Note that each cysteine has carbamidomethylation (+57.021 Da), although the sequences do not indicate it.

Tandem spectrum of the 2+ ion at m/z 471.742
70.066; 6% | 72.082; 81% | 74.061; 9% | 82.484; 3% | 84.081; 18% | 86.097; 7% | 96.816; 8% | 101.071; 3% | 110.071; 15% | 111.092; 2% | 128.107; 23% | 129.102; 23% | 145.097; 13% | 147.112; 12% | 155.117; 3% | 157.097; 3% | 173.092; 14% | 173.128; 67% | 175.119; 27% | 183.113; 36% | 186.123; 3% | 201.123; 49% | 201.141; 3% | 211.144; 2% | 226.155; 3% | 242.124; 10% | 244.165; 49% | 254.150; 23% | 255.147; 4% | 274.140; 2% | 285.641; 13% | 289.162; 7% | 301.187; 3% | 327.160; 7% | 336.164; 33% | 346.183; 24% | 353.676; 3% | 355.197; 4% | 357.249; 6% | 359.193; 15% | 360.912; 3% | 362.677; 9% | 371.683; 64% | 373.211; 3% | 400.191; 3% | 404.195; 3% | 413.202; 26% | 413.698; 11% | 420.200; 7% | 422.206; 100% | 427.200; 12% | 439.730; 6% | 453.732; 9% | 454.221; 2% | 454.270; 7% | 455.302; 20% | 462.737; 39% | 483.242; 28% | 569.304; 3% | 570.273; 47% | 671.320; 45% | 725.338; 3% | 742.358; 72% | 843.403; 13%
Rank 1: VTATSHGNR
How sure: firm, 99%
Other possibilities: none close
Intensity explained: 80%
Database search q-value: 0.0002
Observed mass: 941.469 Da
Peak assignments: {"V immonium": 72.082, "T immonium": 74.061, "H immonium": 110.071, "internal TA-CO": 145.097, "internal TA": 173.092, "a2": 173.128, "y1": 175.119, "b2-H2O": 183.113, "b2": 201.123, "y4(2+)": 242.124, "a3": 244.165, "b3-H2O": 254.150, "internal TAT": 274.140, "y5(2+)": 285.641, "y2": 289.162, "y6-H2O(2+)": 327.160, "y6(2+)": 336.164, "y3": 346.183, "b4-H2O": 355.197, "y7-H2O(2+)": 362.677, "y7(2+)": 371.683, "b4": 373.211, "y8-H2O(2+)": 413.202, "y8(2+)": 422.206, "precursor-H2O(2+)": 462.737, "y4": 483.242, "y5": 570.273, "y6": 671.320, "y7-NH3": 725.338, "y7": 742.358, "y8": 843.403}

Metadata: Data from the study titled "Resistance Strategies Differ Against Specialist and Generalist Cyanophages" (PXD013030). Sample details: organism: Synechococcus; treatment: uninfected. enzyme=trypsin. Mass spectrometer Q Exactive, fragmentation HCD.